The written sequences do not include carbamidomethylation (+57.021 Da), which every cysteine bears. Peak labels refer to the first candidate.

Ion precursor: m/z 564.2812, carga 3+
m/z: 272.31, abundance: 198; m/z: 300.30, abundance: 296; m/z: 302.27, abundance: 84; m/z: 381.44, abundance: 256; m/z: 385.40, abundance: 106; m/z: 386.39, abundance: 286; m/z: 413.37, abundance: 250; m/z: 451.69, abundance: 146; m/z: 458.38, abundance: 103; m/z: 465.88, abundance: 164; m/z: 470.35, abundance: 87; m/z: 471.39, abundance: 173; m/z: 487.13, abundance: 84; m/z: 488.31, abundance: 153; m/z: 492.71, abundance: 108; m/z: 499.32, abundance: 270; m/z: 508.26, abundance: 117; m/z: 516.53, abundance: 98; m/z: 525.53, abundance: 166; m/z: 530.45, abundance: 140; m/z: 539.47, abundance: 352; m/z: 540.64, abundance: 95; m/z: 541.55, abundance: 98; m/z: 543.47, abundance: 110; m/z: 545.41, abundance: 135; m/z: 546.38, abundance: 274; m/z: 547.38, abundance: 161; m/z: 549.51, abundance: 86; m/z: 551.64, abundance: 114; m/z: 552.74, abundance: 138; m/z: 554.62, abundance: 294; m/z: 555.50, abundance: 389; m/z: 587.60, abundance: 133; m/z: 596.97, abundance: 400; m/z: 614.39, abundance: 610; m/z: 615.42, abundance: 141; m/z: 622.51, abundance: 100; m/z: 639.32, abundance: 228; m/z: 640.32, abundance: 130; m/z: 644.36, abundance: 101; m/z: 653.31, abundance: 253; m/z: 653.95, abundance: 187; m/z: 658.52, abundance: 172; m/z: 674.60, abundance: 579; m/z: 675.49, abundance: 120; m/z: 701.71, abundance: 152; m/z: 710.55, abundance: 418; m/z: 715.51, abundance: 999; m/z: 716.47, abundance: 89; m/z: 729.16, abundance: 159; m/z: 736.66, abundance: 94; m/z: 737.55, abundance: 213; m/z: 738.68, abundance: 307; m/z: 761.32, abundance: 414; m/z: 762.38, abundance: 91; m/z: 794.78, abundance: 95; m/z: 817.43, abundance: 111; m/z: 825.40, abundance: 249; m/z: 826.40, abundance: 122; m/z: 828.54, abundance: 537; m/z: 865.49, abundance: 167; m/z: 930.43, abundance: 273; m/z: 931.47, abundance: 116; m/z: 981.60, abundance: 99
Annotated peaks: 272.31 y_2; 386.39 y_3; 499.32 y_4; 614.39 y_5; 761.32 y_6; 552.74 y_9 2+; 458.38 b_4; 817.43 b_7; 930.43 b_8; 465.88 b_8 2+; 539.47 b_9 2+; 596.97 b_10 2+; 653.31 b_11 2+; 710.55 b_12 2+; 615.42 y_5 13C; 762.38 y_6 13C; 931.47 b_8 13C
Proposed sequence: KDLTEDDLFDLNPR
ID confidence: 99%
Alternative assignments: none
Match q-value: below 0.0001
Precursor neutral mass: 1689.822 Da
Order taken from the database: K1-T4, P13-R14

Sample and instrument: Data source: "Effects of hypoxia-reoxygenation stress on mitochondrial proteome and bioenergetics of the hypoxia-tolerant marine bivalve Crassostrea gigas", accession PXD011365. Taxon: Magallana gigas. Sample conditions: material: gill mitochondria; extract: phosphoprotein-enriched mitochondrial proteins. Enzyme: trypsin. Fragment tolerance: 0.5 m/z.